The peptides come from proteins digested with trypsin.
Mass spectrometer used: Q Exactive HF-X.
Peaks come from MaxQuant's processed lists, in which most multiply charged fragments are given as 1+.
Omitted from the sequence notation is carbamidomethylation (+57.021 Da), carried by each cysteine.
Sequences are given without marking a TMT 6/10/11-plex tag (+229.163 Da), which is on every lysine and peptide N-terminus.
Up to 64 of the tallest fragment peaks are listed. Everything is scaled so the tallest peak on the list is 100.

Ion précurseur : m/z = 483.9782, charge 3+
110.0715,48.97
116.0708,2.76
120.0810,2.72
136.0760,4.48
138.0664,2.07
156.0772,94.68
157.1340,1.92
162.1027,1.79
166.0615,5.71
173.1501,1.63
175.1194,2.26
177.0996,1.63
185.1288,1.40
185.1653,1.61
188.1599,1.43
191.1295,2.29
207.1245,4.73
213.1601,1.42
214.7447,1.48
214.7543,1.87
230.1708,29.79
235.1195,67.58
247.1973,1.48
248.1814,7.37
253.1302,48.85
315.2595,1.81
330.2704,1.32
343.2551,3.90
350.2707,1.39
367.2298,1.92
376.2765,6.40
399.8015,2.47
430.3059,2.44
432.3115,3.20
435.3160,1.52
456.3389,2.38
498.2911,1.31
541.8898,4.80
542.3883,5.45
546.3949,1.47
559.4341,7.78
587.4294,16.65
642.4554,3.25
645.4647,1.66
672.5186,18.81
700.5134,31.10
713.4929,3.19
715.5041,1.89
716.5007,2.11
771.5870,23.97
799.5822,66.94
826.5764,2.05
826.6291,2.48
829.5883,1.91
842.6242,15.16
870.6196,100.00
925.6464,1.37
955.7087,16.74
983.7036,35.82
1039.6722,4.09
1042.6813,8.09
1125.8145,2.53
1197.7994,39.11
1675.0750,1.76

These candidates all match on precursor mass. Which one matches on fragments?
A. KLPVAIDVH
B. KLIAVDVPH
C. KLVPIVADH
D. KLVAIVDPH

D, which is KLVAIVDPH.

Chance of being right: 99%
What each peak is:
870.6196 b4
156.0772 y1
235.1195 y2-18
799.5822 b3
110.0715 immonium H
253.1302 y2
1197.7994 b7
983.7036 b5
700.5134 b2
230.1708 whole tag
771.5870 a3
672.5186 a2
955.7087 a5
587.4294 b1
842.6242 a4
559.4341 a1
542.3883 b6(2+) 13C
541.8898 b6(2+)
138.0664 y1-18
157.1340 int(AI-28)
185.1653 int(LV-28)
213.1601 int(LV)
185.1288 int(AI)